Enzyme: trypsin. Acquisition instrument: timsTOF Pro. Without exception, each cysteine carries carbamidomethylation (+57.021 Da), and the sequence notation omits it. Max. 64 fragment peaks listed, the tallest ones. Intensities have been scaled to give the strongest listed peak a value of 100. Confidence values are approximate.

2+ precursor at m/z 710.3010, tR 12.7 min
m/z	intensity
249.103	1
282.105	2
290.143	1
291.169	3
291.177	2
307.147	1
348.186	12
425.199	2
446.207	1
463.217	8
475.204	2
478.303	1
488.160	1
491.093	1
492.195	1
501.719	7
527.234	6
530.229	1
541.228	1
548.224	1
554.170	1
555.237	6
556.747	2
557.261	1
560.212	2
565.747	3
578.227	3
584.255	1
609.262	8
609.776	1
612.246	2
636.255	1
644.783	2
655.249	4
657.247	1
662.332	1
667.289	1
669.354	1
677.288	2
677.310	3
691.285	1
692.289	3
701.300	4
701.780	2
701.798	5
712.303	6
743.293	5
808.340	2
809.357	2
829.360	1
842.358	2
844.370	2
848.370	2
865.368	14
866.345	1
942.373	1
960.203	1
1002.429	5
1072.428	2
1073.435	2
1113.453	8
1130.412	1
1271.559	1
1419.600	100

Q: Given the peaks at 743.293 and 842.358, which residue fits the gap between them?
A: Gap 99.065: valine (V), residue mass 99.068.

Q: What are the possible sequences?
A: M(ox)AAQHGMVDDGSGK
Match confidence: 99%

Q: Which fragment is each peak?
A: 291.17 (y3), 348.19 (y4), 463.22 (y5), 501.72 (y10++), 555.24 (b5), 556.75 (y11-H2O++), 565.75 (y11++), 612.25 (b6), 677.31 (y7), 701.30 (parent-H2O++), 701.80 (parent-NH3++), 743.29 (b7), 808.34 (y8), 842.36 (b8), 865.37 (y9), 1002.43 (y10), 1072.43 (b10), 1113.45 (y11-NH3), 1419.60 (parent)

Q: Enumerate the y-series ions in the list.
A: y3, y4, y5, y7, y8, y9, y10 and y11.